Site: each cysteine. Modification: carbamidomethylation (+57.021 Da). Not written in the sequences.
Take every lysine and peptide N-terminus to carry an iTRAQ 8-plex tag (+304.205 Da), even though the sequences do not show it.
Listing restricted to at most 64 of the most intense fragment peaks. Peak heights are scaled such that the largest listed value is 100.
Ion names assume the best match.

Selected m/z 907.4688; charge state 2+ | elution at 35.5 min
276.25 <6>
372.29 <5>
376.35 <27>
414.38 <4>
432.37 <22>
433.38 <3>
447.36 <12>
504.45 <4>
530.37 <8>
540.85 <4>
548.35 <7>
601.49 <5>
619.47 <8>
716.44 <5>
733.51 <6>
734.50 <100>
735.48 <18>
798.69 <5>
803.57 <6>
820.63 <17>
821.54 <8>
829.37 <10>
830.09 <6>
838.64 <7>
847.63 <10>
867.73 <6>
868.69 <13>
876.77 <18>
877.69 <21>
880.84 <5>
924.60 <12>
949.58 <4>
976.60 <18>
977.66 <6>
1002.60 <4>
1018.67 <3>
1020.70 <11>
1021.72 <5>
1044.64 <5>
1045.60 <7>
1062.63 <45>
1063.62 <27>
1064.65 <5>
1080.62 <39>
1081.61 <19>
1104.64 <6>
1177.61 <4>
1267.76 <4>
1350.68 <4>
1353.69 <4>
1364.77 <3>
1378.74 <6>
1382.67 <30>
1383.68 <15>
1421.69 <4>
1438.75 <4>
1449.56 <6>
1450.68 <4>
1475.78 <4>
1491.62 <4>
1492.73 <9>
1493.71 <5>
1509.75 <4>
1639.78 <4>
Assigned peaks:
276.25,y2
432.37,y3
838.64,y6
1080.62,y8
540.85,y8 2+
1438.75,y12
376.35,b1
447.36,b2
548.35,b3
619.47,b4
734.50,b5
847.63,b6
976.60,b7
1104.64,b8
1267.76,b9
1382.67,b10
1639.78,b12
414.38,y3-H2O
949.58,y7-H2O
1062.63,y8-H2O
1177.61,y9-H2O
1350.68,y11-NH3
1421.69,y12-NH3
601.49,b4-H2O
716.44,b5-H2O
1364.77,b10-H2O
530.37,b3-H2O or y4-NH3
820.63,b12 2+ or y6-H2O
433.38,y3 M+1
735.48,b5 M+1
977.66,b7 M+1
1081.61,y8 M+1
1383.68,b10 M+1
Plausible peptides:
* AATADLEQYDRTR - confident
PTMs: only the fixed ones
Chemical formula: C69[13C]7H124N23[15N]O27
Calculated mass: 1812.9273 Da
Mass error: -2.3 ppm
Intensity explained: 67%
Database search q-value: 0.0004
Protein: Nucleobindin-2 (Nucb2, Q9JI85)
Location: 161-173

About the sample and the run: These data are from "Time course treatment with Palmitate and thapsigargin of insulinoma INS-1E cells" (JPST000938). The sample comes from Rattus rattus. Conditions of this sample: material: INS-1E insulinoma cells; strain: INS-1E. The proteins underwent trypsin digestion. Mass spectrometer LTQ Orbitrap Velos, fragmentation CID. Low-resolution MS/MS; allow 0.5 m/z on fragment masses.